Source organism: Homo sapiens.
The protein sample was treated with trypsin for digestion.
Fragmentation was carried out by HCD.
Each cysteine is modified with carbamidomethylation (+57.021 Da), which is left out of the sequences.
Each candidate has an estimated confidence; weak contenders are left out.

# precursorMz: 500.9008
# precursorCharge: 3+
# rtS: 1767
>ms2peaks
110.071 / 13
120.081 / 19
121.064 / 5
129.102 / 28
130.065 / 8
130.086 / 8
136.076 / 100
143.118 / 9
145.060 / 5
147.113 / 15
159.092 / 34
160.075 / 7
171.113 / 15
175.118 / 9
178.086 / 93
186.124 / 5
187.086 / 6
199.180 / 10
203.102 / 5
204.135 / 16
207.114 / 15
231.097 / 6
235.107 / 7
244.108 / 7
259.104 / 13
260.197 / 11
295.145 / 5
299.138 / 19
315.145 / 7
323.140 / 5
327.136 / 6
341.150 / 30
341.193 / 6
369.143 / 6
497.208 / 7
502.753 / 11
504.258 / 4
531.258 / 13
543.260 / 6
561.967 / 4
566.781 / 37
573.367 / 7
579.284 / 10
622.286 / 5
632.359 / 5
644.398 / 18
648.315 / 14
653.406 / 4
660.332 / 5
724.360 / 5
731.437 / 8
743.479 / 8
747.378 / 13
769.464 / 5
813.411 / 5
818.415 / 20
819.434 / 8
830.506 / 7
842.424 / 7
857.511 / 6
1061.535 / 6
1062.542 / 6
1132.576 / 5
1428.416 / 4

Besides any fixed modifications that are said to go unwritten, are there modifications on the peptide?
Yes, it carries acetylation on the N-terminus.

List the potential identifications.
(ac)-YYAGWADKYHGK
Estimated probability: 99%

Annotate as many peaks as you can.
immonium Y 136.076, a1 178.086, y10++ 566.781, immonium W 159.092, a2 341.150, y1-H2O 129.102, y7 818.415, y2 204.135, YA-CO internal 207.114, y1 147.113, y11++ 648.315, y9++ 531.258, y6 747.378, immonium H 110.071, y8++ 502.753, y1-NH3 130.086, b4 497.208, YA internal 235.107, GW internal 244.108, AGW internal 315.145, y9 iso1 1062.542, b2 369.143, y3 341.193, y9 1061.535, y5 632.359, y2-H2O 186.124, y4 504.258

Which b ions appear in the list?
b2 and b4.